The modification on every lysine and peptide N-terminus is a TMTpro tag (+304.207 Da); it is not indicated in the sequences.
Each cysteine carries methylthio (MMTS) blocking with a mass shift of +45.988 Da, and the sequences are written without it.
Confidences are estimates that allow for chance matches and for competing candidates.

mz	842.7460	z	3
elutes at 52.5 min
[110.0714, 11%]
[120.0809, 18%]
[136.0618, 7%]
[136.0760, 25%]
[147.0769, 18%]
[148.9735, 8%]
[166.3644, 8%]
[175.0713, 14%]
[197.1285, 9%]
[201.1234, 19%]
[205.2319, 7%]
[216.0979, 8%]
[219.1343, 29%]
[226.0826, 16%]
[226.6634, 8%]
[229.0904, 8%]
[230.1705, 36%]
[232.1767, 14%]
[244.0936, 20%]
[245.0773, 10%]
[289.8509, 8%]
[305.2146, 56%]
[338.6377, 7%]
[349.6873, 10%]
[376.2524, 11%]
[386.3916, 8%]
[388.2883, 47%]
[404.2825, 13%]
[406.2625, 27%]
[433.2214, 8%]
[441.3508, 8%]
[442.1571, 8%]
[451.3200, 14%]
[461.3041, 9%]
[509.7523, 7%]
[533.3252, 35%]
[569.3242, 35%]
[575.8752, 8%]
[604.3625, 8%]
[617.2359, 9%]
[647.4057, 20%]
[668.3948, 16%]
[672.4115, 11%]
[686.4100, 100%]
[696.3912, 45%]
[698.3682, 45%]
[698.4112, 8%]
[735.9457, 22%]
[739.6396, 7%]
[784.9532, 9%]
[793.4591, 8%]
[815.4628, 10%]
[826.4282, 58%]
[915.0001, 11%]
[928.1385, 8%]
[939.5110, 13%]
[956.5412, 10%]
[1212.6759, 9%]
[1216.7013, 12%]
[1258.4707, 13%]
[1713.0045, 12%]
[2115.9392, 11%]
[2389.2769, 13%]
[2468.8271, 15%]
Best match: TYEQIKVDENENCSSL [confident, 99%]
Modified residues: only the fixed ones | Formula: C94[13C]14H174N22[15N]4O38S2 | Theoretical neutral mass: 2525.2275 Da | Mass error: -4.5 ppm | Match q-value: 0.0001 | From protein: Regulation of nuclear pre-mRNA domain-containing protein 1A (RPRD1A, Q96P16) | Location: 139-154 | Species: Homo sapiens | Specificity: one end was not made by the enzyme | Order taken from the database: E9-N10, E11-S14, S15-L16
Identified fragments: 136.08 immonium Y, 201.12 y2-18, 219.13 y2, 305.21 intact tag, 406.26 b1, 569.32 b2, 647.41 internal-KVD, 686.41 b6^2, 698.37 b3, 735.95 b7^2, 793.46 b8^2, 826.43 b4, 915.00 b10^2, 939.51 b5

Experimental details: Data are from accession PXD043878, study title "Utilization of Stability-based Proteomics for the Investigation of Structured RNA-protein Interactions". Sample organism: Homo sapiens. The sample: strain: LNCaP; material: nuclear lysate. enzyme=trypsin. The instrument in this experiment was Orbitrap Exploris 480; ions were fragmented by HCD.